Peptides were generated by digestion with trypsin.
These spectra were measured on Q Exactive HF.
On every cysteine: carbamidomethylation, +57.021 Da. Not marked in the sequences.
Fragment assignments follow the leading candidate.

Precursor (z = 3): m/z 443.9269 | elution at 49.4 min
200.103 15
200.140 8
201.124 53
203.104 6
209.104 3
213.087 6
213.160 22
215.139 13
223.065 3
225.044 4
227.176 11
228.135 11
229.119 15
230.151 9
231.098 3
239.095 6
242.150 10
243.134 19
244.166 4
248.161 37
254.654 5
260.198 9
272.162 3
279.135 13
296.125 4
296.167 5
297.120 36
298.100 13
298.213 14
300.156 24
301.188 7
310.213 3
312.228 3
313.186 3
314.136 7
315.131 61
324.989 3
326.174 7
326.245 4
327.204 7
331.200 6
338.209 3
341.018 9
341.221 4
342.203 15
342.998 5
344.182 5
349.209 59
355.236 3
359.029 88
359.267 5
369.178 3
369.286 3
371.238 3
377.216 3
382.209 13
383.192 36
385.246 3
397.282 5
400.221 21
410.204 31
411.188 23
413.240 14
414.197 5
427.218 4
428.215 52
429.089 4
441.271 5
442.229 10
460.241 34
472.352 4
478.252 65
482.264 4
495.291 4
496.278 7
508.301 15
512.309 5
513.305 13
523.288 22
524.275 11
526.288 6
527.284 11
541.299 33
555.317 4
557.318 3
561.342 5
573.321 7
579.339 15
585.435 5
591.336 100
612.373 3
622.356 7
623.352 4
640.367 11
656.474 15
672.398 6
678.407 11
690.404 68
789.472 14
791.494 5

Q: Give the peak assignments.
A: 200.103 -> b2, 201.124 -> int DI-CO, 203.104 -> int TT, 213.087 -> int ET-H2O, 213.160 -> int LV, 215.139 -> int IE-CO, 227.176 -> int IL, 229.119 -> int DI, 230.151 -> y2-H2O, 231.098 -> int ET, 243.134 -> int IE, 248.161 -> y2, 297.120 -> b3-H2O, 300.156 -> int ADI, 312.228 -> int LVV, 315.131 -> b3, 326.174 -> int IET-H2O, 326.245 -> int ILV, 331.200 -> y3-H2O, 342.203 -> int DIL, 344.182 -> int IET, 349.209 -> y3, 400.221 -> a4, 410.204 -> b4-H2O, 411.188 -> b4-NH3, 413.240 -> int ADIL, 428.215 -> b4, 441.271 -> int DILV, 460.241 -> y4-H2O, 478.252 -> y4, 513.305 -> a5, 523.288 -> b5-H2O, 524.275 -> b5-NH3, 541.299 -> b5, 573.321 -> y5-H2O, 591.336 -> y5, 612.373 -> a6, 622.356 -> b6-H2O, 640.367 -> b6, 672.398 -> y6-H2O, 690.404 -> y6, 789.472 -> y7

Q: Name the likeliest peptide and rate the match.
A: QADILVVIETTK
Estimated probability: 99%

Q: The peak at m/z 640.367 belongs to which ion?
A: The peak at m/z 640.367 is the ion b6, which here means the first 6 residues (QADILV), charge 1+.